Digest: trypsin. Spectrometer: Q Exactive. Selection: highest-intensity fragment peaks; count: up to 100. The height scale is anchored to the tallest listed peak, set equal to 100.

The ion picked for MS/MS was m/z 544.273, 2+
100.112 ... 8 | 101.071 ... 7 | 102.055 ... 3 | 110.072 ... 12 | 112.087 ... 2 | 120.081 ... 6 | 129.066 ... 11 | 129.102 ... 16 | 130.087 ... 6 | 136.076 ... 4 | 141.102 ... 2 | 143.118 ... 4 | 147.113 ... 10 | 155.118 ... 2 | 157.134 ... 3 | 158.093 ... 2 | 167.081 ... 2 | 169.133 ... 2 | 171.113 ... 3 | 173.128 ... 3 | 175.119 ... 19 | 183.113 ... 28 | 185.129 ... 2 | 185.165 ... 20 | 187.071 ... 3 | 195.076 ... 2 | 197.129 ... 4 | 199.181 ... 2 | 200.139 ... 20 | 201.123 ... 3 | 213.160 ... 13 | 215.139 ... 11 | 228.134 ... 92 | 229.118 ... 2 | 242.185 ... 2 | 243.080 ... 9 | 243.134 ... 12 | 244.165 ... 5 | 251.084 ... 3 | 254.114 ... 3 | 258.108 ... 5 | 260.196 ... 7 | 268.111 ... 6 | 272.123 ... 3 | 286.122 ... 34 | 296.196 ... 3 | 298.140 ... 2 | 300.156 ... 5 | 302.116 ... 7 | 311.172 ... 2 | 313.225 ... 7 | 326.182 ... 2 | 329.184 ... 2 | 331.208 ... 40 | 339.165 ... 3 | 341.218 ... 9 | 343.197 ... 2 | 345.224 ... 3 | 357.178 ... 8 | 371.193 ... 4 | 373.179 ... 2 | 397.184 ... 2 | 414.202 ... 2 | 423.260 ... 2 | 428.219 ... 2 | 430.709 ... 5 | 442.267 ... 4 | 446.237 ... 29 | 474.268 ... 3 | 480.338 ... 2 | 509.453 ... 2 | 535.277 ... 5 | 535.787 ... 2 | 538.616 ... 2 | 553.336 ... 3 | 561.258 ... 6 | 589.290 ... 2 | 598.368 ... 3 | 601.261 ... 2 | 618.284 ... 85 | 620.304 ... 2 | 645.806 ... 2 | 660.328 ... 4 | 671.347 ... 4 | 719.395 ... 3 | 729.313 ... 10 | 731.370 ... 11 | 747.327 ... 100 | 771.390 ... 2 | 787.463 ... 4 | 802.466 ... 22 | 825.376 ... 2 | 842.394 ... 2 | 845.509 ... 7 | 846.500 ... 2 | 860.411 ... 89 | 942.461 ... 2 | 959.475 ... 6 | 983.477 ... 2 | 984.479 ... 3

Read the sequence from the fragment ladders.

Taking the precursor at m/z 544.273 with its charge of 2+, we get a neutral mass of 1086.531 Da.

y ladder as read from the C-terminus, with water plus a proton (19.018) as the base:
y1 175.119: +156.101 = R
y(n) 331.208: +156.089 = a gap that may be R, or G + V (this step gives no order)
y(n) 446.237: +115.029 = D
y(n) 561.258: +115.021 = D
y(n) 618.284: +57.026 = G
y(n) 747.327: +129.043 = E
y(n) 860.411: +113.084 = L/I
y(n) 959.475: +99.064 = V
From the last y ion up to MH+: 128.06 = a gap that may be Q, or A + G (this step gives no order)

From a start of one proton (1.007), the b ions read from the N-terminal end:
b(n) 129.066: +128.059 = a gap that may be Q, or A + G (this step gives no order)
b(n) 228.134: +99.068 = V
b(n) 341.218: +113.084 = L/I

These steps get as far as {128.059}VLEGDD{156.089}R, leaving the gaps open. I and L are not distinguished.

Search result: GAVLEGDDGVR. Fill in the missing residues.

Gap 128.059 -> GA (128.059)
Gap 156.089 -> GV (156.090)
Peptide mass: 1086.531 Da (calculated).

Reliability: confident, 99%
Peak assignments:
101.071  a2
102.055  immonium E
112.087  immonium R-NH3
129.066  b2
143.118  int AV-CO
158.093  y1-NH3
171.113  int AV
175.119  y1
185.165  int VL-CO
187.071  int EG
200.139  a3
213.160  int VL
215.139  int LE-CO
228.134  b3
243.134  int LE
272.123  int DGV
300.156  int LEG
313.225  a4
331.208  y3
341.218  b4
430.709  y8^2
446.237  y4
561.258  y5
601.261  y6-NH3
618.284  y6
729.313  y7-H2O
747.327  y7
842.394  y8-H2O
860.411  y8
942.461  y9-NH3
959.475  y9